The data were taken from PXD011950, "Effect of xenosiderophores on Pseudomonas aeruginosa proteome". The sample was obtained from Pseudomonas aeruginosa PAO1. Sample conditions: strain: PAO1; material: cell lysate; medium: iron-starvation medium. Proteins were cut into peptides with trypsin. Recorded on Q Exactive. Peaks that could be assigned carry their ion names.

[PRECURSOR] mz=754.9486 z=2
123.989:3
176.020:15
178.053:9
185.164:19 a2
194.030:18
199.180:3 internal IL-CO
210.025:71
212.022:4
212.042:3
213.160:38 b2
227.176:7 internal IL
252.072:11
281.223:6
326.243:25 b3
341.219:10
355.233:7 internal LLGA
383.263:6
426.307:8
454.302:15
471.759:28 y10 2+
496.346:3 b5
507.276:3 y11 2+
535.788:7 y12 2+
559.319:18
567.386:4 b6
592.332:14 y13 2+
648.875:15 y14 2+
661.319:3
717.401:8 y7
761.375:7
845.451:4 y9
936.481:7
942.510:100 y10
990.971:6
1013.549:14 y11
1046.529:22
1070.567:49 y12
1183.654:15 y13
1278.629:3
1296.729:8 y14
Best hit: VILLGAPGAGKGTQAR, 90%
Mods: none; Calculated mass: 1507.8835 Da; Intensity explained: 60%; Bond coverage: 7 of 15; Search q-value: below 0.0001; Protein match: Adenylate kinase (adk, Q9HXV4); Taxon: Pseudomonas aeruginosa; Residues whose order the peaks leave open: V1-I2, G8-A9, G10-R16